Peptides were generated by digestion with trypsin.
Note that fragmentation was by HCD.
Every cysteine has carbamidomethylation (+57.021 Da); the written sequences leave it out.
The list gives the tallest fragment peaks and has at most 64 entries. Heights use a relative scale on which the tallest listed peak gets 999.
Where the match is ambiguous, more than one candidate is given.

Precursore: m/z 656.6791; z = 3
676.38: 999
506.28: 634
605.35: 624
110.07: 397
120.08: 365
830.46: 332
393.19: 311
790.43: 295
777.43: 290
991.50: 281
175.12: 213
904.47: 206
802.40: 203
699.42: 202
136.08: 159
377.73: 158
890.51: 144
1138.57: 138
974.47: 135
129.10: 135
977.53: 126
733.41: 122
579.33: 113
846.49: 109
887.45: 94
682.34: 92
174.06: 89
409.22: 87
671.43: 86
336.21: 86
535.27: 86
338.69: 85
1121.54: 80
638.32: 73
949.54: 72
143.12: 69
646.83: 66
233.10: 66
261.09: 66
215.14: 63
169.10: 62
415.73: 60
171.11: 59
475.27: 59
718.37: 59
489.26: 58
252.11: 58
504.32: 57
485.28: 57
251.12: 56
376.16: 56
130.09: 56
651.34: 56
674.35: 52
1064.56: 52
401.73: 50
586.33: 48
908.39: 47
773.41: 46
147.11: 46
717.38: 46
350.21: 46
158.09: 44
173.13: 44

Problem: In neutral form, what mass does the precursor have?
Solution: First m/z − 1.00728, then × 3: 1967.015 Da.

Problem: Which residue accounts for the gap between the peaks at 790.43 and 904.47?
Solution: A gap of 114.04 fits asparagine (N), residue mass 114.04.

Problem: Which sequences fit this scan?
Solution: {"KRAETLMFSNNAVISMR": "99%"}

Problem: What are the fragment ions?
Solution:
imm(F): 120.08
int. AV-28: 143.12
y1-17: 158.09
int. AV: 171.11
y1: 175.12
int. TL: 215.14
y6(2+): 338.69
b6(2+): 350.21
y3-17: 376.16
y3: 393.19
b7(2+): 415.73
b4: 485.28
b8(2+): 489.26
y4: 506.28
b5: 586.33
y5: 605.35
b11-17(2+): 638.32
b11(2+): 646.83
a6: 671.43
y6: 676.38
b12(2+): 682.34
b6: 699.42
y7-17: 773.41
y7: 790.43
b7: 830.46
y8-17: 887.45
y8: 904.47
a8: 949.54
y9-17: 974.47
b8: 977.53
y9: 991.50
b9: 1064.56
y10-17: 1121.54
y10: 1138.57

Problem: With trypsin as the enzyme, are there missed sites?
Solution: Yes, 2; the enzyme did not cut after K1 and R2.

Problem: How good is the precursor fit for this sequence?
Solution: A theoretical m/z of 656.6766 puts the error at +3.7 ppm.

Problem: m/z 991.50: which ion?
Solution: At m/z 991.50: y9, corresponding to the last 9 residues (SNNAVISMR), charge 1+.

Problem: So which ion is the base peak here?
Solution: What appears at m/z 676.38 is y6, namely the last 6 residues (AVISMR), charge 1+.